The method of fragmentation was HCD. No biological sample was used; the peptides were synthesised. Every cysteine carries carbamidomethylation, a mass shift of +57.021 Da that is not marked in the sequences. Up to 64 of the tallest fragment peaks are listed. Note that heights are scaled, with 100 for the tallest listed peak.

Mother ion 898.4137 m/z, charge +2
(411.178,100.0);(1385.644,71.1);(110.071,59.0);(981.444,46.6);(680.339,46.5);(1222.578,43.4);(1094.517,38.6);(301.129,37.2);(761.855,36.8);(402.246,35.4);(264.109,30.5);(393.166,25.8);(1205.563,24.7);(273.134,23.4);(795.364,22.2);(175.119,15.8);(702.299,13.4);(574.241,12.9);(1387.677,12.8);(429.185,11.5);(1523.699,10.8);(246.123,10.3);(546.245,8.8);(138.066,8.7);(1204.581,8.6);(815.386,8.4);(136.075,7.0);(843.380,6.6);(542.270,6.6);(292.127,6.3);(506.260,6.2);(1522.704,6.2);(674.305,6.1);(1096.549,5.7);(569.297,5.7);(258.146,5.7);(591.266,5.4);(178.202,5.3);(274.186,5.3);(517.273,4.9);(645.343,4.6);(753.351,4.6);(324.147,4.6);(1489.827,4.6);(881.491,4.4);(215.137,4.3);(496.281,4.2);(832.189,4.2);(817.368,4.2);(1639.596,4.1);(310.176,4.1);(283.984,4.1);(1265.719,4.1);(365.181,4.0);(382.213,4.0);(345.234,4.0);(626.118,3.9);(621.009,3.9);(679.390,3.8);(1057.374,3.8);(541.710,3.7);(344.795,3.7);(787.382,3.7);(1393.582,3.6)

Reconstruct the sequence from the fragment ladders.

The precursor has m/z 898.4137 and charge 2+, which gives a neutral mass of 1794.813 Da.

The y series is read from the C-terminus and starts from water plus a proton (19.018):
y1 175.119: +156.101 = R
y2 274.186: +99.067 = V
y3 402.246: +128.060 = Q
y4 517.273: +115.027 = D
y5 680.339: +163.066 = Y
y6 795.364: +115.025 = D
y7 981.444: +186.080 = W
y8 1094.517: +113.073 = L/I
y9 1222.578: +128.061 = Q
y10 1385.644: +163.066 = Y
y11 1522.704: +137.060 = H
Going from the last y ion to the whole peptide (MH+): 273.12 = a gap that could be C(+57.02) + L/I, or S + W

b series (read from the N-terminus; start 1.007, a proton):
b(n) 411.178: +410.171 = unidentified residues
b(n) 574.241: +163.063 = Y
b(n) 702.299: +128.058 = Q
b(n) 815.386: +113.087 = L/I

Reading, N- to C-terminus: [273.12 Da]HYQLWDYDQVR (unresolved stretches are given as masses). Any L could be I.

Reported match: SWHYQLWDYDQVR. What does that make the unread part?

273.12 Da is SW, whose residues add up to 273.111.
Its calculated mass is 1794.811 Da, and the precursor gives 1794.813.

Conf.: confident, 99%
Identified fragments:
- y(1), 175.12
- y(2), 274.19
- y(3), 402.25
- y(4), 517.27
- y(5), 680.34
- y(6), 795.36
- y(7), 981.44
- y(8), 1094.52
- y(9), 1222.58
- y(10), 1385.64
- y(11), 1522.70
- y(11)^2, 761.86
- b(3), 411.18
- b(4), 574.24
- b(5), 702.30
- b(6), 815.39
- y(9)-H2O, 1204.58
- y(9)-NH3, 1205.56
- y(11)-NH3^2, 753.35
- b(3)-H2O, 393.17
- a(2), 246.12
- a(4), 546.25
- a(5), 674.31
- HY-CO internal, 273.13
- YQ internal, 292.13
- HY internal, 301.13
- WH internal, 324.15
- HYQ internal, 429.19
- HYQL internal, 542.27
- Imm-H, 110.07
- Imm-Y, 136.08
- y(11) 13C, 1523.70